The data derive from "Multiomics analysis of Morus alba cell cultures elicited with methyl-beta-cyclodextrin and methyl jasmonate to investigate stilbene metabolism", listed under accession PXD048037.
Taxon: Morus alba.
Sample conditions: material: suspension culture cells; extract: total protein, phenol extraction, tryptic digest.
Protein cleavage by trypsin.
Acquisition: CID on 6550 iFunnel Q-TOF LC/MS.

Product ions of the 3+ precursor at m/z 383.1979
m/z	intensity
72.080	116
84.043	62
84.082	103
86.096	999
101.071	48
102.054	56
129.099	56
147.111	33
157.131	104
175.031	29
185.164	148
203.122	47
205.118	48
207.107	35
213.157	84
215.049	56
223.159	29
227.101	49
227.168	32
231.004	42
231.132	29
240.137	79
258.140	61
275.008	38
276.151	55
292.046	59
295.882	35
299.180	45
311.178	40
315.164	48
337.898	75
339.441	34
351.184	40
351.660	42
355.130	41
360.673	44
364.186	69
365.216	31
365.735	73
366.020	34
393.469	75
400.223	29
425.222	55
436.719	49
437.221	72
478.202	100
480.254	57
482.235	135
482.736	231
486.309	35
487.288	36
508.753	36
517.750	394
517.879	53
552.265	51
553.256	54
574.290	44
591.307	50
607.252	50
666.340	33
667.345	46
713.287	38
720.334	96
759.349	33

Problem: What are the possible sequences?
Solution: {"LADKLESDEK": 0.98}

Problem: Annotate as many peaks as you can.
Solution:
84.043 immonium E-H2O
86.096 immonium L/I
102.054 immonium E
147.111 y1+
157.131 a2+
258.140 y2-H2O+
276.151 y2+
315.164 int. ADK
351.660 y6-H2O++
360.673 y6++
436.719 b8++
478.202 y4+
482.235 y8++
508.753 y9-H2O++
517.750 y9++
574.290 precursor++
607.252 y5+
720.334 y6+